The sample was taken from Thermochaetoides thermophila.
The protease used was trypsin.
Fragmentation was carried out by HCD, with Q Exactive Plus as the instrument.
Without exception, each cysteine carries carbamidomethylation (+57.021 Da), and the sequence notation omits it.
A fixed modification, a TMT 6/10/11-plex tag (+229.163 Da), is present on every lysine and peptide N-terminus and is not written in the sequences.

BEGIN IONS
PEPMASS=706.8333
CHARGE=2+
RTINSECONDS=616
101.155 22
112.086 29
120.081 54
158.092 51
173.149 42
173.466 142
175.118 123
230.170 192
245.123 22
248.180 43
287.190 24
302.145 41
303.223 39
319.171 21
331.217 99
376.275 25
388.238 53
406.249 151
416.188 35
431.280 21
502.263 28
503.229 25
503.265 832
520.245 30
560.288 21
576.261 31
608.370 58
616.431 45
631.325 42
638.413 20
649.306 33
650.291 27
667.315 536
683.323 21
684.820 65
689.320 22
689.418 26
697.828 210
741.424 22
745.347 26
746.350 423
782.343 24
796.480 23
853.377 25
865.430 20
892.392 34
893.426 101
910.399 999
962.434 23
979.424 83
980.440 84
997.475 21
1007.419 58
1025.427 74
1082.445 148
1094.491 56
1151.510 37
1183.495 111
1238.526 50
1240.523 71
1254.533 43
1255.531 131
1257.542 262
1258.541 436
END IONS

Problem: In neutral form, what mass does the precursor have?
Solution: 1411.652 Da. Working: subtract the proton mass 1.00728 from the m/z, then multiply by 2.

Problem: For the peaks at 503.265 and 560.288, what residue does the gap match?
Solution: A gap of 57.023 fits glycine (G), residue mass 57.021.

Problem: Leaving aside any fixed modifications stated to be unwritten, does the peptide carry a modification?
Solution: Modified: yes (deamidation on N3).

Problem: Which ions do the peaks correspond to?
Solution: imm R-NH3 (112.086) | imm F (120.081) | y1-NH3 (158.092) | y1 (175.118) | cleaved tag (230.170) | y2-NH3 (245.123) | y3-NH3 (302.145) | a1 (303.223) | y3 (319.171) | b1 (331.217) | b2 (388.238) | y4-NH3 (416.188) | b3 (503.265) | y5 (520.245) | b4 (560.288) | b5 (631.325) | y6-H2O (649.306) | y6-NH3 (650.291) | y6 (667.315) | precursor-H2O 2+ (697.828) | b6 (746.350) | y7 (782.343) | y8 (853.377) | y9-H2O (892.392) | b7 (893.426) | y9 (910.399) | b8-H2O (962.434) | b8 (980.440) | y10-H2O (1007.419) | y10 (1025.427) | y11 (1082.445) | b9 (1094.491) | b10 (1151.510)

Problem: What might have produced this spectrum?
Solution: TGN[+0.9840]GADFSNGSR (99%)

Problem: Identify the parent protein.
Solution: K Homology domain-containing protein (CTHT_0025510, G0S5Z9, Chaetomium thermophilum), residues 240 to 251.

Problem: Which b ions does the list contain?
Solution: b1, b2, b3, b4, b5, b6, b7, b8, b9 and b10.

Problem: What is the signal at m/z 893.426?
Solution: The ion b7 gives the peak at m/z 893.426; it corresponds to the first 7 residues (TGNGADF), charge 1+.